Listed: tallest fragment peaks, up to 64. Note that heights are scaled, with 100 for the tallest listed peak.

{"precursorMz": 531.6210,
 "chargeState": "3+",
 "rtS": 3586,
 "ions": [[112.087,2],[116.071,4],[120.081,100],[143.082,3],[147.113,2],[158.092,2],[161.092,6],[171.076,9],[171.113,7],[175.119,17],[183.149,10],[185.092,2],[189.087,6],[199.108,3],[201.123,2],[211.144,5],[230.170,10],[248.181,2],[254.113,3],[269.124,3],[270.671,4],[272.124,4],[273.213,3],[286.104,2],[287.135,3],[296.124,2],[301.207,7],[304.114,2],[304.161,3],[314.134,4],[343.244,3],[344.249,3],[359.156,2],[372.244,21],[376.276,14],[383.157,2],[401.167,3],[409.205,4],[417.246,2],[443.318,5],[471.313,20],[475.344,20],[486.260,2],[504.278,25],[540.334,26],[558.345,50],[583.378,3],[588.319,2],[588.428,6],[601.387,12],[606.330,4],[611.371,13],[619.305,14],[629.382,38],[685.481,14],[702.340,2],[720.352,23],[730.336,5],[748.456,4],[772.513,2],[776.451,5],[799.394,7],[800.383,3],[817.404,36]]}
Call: [+229.1629]-AAVSAFPTDSLER
Assignment confidence: 99%
Mods: a TMT 6/10/11-plex tag on the N-terminus
Formula: C67[13C]4H114N17[15N]O23
Monoisotopic mass: 1591.8409 Da
Mass error: +0.2 ppm
Bond coverage: 12 of 12
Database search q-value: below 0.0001
Protein's organism: Homo sapiens
Measured neutral mass: 1591.841 Da
Order taken from the database: none
Fragment matches:
175.12  y1
304.16  y2
417.25  y3
504.28  y4
619.31  y5
720.35  y6
817.40  y7
409.21  y7^2
301.21  b1
372.24  b2
471.31  b3
558.35  b4
629.38  b5
776.45  b6
158.09  y1-NH3
287.14  y2-NH3
702.34  y6-H2O
799.39  y7-H2O
800.38  y7-NH3
540.33  b4-H2O
611.37  b5-H2O
273.21  a1
344.25  a2
443.32  a3
601.39  a5
748.46  a6
171.11  internal AV
199.11  internal PT
201.12  internal SL
286.10  internal TDS-H2O
296.12  internal PTD-H2O
304.11  internal TDS
314.13  internal PTD
401.17  internal PTDS
112.09  immonium R-NH3
120.08  immonium F
230.17  whole tag

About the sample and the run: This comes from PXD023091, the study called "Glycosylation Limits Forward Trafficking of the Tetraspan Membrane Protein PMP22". Biological source: Homo sapiens. Recorded for this sample: strain: HEK293; material: cell lysate; treatment: anti-myc co-immunoprecipitation (PMP22 bait); extract: anti-myc immunoprecipitate; method: TMT 6-plex, MudPIT LC-MS/MS. Digest: trypsin. How were the ions fragmented? By HCD.